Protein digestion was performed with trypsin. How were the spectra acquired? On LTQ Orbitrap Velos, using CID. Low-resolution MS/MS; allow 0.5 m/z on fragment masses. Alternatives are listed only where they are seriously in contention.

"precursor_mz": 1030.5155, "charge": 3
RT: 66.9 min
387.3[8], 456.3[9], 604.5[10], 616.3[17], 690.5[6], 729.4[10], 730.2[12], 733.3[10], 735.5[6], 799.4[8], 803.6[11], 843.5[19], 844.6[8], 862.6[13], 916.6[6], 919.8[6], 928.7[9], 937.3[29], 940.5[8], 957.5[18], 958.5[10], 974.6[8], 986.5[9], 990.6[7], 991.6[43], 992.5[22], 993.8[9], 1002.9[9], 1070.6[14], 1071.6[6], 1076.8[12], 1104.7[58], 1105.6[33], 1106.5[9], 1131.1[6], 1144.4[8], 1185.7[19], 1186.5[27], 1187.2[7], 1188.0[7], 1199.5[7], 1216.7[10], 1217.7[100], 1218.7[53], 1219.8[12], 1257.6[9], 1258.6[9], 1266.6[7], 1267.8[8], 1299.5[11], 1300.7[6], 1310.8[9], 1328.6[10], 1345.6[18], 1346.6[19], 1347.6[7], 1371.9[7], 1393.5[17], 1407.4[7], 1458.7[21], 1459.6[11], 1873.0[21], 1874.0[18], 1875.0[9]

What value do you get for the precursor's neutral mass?
3088.525 Da; that is (m/z − 1.00728) times 3.

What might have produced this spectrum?
(itraq8)-GIEEEEILPGFILC(cam)DLNNLC(cam)HSGR, probability 0.99

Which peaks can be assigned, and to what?
1217.7	b8
1104.7	b7
1218.7	b8 isotope
991.6	b6
1105.6	b7 isotope
937.3	y16++
992.5	b6 isotope
1873.0	y16
1458.7	y12
1185.7	y10
843.5	y7
1346.6	y11 isotope
957.5	y8
1345.6	y11
1874.0	y16 isotope
616.3	y5
1070.6	y9
862.6	b5
730.2	y12++
1459.6	y12 isotope
958.5	y8 isotope
729.4	y6
604.5	b3
1328.6	y11-NH3
993.8	y17++
456.3	y4
940.5	y8-NH3
1371.9	b10
1071.6	y9 isotope

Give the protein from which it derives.
G1 to S phase transition 1 (Gspt1, M0RC00, Rattus norvegicus), residues 505 to 528.

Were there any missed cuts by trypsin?
Zero.